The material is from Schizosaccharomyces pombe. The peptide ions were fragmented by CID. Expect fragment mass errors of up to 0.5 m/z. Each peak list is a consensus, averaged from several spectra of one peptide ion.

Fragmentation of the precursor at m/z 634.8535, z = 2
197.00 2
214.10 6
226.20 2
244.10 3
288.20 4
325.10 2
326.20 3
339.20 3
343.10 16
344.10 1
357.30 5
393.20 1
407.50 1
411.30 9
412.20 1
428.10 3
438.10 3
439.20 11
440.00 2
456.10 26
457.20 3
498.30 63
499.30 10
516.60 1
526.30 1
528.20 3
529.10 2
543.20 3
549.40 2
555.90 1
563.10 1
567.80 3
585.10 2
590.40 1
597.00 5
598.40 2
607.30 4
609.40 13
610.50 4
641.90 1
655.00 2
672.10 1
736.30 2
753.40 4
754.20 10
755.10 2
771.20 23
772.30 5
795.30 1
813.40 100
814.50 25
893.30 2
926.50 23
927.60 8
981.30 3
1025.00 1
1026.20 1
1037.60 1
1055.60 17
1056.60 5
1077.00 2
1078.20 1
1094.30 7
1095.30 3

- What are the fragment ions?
  b2-NH3 (197.00); b2 (214.10); y2 (288.20); b3-H2O (325.10); b3-NH3 (326.20); b3 (343.10); a4 (428.10); b4-H2O (438.10); b4-NH3 (439.20); b4 (456.10); b4 13C (457.20); y4 (498.30); y4 13C (499.30); y8²⁺ (528.20); y5-H2O (609.40); y5-H2O 13C (610.50); b6-H2O (753.40); b6-NH3 (754.20); b6-NH3 13C (755.10); b6 (771.20); b6 13C (772.30); y6 (813.40); y6 13C (814.50); y7 (926.50); y7 13C (927.60); b8 (981.30); y8 (1055.60); y8 13C (1056.60)

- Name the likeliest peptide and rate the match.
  {"VNELWEPILR": 0.99}

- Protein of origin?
  Importin subunit beta-3 (sal3, O74476), residues 748 to 757.